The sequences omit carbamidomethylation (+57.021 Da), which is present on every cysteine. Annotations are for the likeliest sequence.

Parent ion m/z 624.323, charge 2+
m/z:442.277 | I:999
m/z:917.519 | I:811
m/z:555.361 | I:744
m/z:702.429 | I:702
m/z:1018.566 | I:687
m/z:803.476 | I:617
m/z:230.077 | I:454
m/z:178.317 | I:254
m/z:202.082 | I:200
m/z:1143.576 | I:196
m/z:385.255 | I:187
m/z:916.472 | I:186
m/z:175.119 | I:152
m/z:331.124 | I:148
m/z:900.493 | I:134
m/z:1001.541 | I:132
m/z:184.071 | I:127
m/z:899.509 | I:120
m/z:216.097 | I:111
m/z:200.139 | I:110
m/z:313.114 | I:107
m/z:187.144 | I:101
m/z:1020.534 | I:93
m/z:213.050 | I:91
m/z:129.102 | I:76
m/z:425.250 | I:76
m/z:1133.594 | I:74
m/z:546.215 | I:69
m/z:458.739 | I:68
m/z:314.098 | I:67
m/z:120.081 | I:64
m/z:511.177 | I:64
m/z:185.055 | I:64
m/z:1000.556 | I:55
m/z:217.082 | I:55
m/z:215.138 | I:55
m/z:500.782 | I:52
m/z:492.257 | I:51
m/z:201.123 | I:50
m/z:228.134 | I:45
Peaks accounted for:
175.119	y1
385.255	y3
442.277	y4
555.361	y5
702.429	y6
803.476	y7
917.519	y8
1018.566	y9
1133.594	y10
230.077	b2
331.124	b3
546.215	b5
425.250	y4-NH3
899.509	y8-H2O
900.493	y8-NH3
1000.556	y9-H2O
1001.541	y9-NH3
500.782	y9-H2O²⁺
213.050	b2-NH3
313.114	b3-H2O
314.098	b3-NH3
202.082	a2
216.097	internal TN
217.082	internal DT
120.081	imm(F)
Top hit: NDTNTFLGPIR
Confidence: 0.99
Modified residues: none
Calculated mass: 1246.6306 Da
Matched intensity: 82%
Cleavages seen: 9 of 10
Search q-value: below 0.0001
Precursor neutral mass: 1246.631 Da

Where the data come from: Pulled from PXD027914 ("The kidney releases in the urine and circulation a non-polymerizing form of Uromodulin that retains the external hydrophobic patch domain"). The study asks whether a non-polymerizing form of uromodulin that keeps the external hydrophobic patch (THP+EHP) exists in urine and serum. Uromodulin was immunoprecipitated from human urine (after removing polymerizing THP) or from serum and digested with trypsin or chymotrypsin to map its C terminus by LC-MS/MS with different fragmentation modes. The sample: organism: Homo sapiens; method: Orbitrap Fusion Lumos, trypsin digest, EThcD. The protein sample was treated with trypsin for digestion. Method used for fragmentation: HCD.